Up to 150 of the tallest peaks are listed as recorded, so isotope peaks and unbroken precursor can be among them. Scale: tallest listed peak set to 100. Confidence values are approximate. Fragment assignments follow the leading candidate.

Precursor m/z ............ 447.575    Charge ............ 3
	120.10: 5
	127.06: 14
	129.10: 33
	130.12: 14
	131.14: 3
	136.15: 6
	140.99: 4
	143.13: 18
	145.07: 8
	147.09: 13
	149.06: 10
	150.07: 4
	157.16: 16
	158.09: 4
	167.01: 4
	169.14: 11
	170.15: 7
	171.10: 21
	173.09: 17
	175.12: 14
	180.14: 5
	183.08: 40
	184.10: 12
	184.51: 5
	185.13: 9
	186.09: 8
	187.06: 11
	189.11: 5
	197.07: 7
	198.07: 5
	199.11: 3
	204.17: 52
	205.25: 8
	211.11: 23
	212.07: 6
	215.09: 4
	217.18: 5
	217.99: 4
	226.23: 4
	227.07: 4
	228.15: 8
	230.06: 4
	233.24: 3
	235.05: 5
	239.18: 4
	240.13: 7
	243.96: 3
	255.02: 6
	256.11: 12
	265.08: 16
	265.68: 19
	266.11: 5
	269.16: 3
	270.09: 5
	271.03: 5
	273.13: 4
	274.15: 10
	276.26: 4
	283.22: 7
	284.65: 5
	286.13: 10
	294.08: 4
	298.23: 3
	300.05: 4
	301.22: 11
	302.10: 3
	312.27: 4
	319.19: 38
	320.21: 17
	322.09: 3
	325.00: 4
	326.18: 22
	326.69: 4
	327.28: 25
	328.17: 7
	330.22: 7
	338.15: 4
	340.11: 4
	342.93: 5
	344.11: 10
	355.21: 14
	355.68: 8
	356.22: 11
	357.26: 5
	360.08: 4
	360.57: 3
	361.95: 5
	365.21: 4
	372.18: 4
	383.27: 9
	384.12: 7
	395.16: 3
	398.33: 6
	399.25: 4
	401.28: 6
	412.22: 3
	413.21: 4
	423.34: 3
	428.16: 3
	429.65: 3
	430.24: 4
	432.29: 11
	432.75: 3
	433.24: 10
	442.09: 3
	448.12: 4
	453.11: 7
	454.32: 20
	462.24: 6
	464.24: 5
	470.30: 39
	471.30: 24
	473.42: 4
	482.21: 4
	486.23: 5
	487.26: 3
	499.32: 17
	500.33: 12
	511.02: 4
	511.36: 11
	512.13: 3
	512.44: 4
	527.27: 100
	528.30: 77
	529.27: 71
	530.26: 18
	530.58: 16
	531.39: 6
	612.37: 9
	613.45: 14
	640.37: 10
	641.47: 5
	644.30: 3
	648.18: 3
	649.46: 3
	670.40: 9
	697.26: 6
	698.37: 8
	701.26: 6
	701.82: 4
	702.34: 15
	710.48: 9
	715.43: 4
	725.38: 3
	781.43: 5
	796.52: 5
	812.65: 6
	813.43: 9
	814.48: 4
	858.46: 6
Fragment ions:
| m/z | ion |
|---|---|
| 147.09 | y1 +K |
| 204.17 | y2 +G |
| 319.19 | y3 +D |
| 432.29 | y4 +I |
| 256.11 | b2 +RV |
| 355.21 | b3 +V |
| 470.30 | b4 +D |
| 527.27 | b5 +G |
| 640.37 | b6 +L |
| 301.22 | y3-H2O |
| 511.36 | y5-H2O |
| 327.28 | a3 |
| 499.32 | a5 |
| 129.10 | a1 or y1-H2O |
| 641.47 | b6+i |
Possible peptides: {"RVVDGLGDPIDGK": "99%"}
Mods: none; Calculated mass: 1339.7096 Da; Intensity explained: 26%; Bond coverage: 9 of 12; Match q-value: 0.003; From protein: ATP synthase subunit alpha (AB1Y20_004605, A0AB34IZR1); Residues: 176-188; Neutral mass: 1339.703 Da; Cleavage: one end was not made by the enzyme; Order taken from the database: R1-V2, G7-P9

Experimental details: Species: Prymnesium parvum. Conditions of this sample: strain: 12B1; material: lyophilized cell pellet; extract: tryptic peptides (urea/SDS lysate). Enzyme used for proteolysis: trypsin. The peptide ions were fragmented by HCD; the mass spectrometer was Orbitrap Fusion. Fragment m/z values are accurate only to about 0.5.